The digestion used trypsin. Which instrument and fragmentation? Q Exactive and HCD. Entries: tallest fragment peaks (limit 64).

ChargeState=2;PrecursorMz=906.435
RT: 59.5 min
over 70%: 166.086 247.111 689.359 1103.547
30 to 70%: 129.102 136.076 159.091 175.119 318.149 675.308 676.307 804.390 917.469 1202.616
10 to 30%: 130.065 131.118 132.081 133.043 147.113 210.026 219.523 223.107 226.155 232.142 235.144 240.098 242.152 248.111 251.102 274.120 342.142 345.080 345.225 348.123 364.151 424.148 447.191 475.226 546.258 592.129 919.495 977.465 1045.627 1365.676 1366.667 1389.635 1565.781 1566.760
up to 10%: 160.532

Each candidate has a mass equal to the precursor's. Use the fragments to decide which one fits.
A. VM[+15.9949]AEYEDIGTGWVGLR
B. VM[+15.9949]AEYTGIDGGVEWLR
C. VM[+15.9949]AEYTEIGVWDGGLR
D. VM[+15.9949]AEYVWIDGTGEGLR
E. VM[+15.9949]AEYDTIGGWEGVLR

Answer: D

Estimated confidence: high
Ion assignments:
m/z 175.119: y1
m/z 345.225: y3
m/z 689.359: y7
m/z 804.390: y8
m/z 917.469: y9
m/z 1103.547: y10
m/z 1202.616: y11
m/z 1365.676: y12
m/z 1565.781: y14
m/z 247.111: b2
m/z 318.149: b3
m/z 447.191: b4
m/z 546.258: b5-CH4SO
m/z 348.123: internal M[+15.9949]AE
m/z 364.151: internal AEY
m/z 136.076: immonium Y
m/z 159.091: immonium W